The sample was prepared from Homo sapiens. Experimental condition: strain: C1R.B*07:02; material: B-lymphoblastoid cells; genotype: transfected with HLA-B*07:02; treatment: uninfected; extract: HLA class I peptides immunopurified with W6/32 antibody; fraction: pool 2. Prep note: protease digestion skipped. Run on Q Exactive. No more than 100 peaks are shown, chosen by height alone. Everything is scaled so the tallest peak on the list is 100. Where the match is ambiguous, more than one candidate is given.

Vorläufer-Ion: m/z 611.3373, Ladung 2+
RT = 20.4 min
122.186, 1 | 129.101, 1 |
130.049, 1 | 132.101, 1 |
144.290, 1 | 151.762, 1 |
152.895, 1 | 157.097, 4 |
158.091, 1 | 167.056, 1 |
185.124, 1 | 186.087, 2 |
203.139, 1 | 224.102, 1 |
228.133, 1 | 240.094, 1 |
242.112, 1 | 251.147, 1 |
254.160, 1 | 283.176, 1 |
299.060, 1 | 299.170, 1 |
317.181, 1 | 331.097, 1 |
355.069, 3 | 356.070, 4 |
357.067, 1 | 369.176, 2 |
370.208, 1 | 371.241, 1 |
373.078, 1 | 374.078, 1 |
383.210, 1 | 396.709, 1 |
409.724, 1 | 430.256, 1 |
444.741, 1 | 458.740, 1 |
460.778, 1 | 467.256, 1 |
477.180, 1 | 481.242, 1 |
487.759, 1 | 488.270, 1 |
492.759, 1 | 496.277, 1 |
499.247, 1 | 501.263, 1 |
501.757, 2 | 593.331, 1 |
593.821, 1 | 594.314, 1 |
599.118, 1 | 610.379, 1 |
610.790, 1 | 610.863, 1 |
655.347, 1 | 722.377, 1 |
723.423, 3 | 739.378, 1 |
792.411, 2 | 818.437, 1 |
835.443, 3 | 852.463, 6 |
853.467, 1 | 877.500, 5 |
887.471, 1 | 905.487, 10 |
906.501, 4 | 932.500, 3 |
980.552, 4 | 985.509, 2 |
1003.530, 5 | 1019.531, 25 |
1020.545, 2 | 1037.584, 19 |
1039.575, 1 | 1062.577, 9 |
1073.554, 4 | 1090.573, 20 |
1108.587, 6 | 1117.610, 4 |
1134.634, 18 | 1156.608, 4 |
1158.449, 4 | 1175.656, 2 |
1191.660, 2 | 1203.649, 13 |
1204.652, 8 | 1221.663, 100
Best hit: SPGKERHLNAL (99%)
Formula: C52H88N18O16
Calculated mass: 1220.6626 Da
Protein: Nucleolar pre-ribosomal-associated protein 1 (URB1, O60287)
Precursor neutral mass: 1220.660 Da
Order not shown by the fragments: none
Fragment ions: 132.101 y1, 157.097 a2, 158.091 internal-NA-CO, 186.087 internal-NA, 203.139 y2, 224.102 b3-H2O, 228.133 internal-LN, 242.112 b3, 251.147 internal-HL, 283.176 internal-PGK, 299.170 y3-H2O, 317.181 y3, 370.208 b4, 396.709 b7++, 444.741 b8-NH3++, 481.242 b5-H2O, 499.247 b5, 501.263 b9-H2O++, 501.757 b9-NH3++, 655.347 b6, 723.423 y6, 792.411 b7, 835.443 y7-NH3, 852.463 y7, 853.467 y7 isotope, 877.500 a8, 887.471 b8-H2O, 905.487 b8, 980.552 y8, 1019.531 b9, 1037.584 y9, 1062.577 a10, 1073.554 b10-NH3, 1090.573 b10, 1117.610 y10-NH3, 1134.634 y10, 1221.663 prec